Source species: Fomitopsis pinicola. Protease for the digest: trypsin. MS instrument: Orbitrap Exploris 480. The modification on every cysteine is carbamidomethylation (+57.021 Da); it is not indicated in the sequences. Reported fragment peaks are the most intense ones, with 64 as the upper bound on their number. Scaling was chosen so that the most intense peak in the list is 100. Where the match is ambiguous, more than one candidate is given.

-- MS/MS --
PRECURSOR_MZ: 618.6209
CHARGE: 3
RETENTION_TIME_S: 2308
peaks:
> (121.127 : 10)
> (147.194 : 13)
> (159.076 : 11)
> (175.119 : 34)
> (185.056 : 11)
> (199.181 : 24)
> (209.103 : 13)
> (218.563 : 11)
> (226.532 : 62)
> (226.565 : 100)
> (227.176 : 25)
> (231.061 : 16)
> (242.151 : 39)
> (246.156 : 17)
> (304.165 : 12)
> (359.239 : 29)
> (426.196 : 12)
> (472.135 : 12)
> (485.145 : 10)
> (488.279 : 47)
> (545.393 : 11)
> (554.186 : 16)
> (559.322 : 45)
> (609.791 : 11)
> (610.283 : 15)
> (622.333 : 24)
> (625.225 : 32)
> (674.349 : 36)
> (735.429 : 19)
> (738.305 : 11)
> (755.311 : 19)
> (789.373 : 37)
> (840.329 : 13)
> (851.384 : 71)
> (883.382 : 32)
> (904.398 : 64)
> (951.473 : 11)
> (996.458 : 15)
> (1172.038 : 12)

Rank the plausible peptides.
LLAHEGDDVDDDAELAR, 99%

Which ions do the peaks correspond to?
851.384	b8+
904.398	y8+
488.279	y4+
559.322	y5+
789.373	y7+
674.349	y6+
175.119	y1+
359.239	y3+
227.176	b2+
199.181	a2+
246.156	y2+
231.061	internal DD
209.103	internal AH
426.196	b8++

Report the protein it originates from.
MFS general substrate transporter (FOMPIDRAFT_1022285, S8EK99, Fomitopsis schrenkii), residues 395 to 411.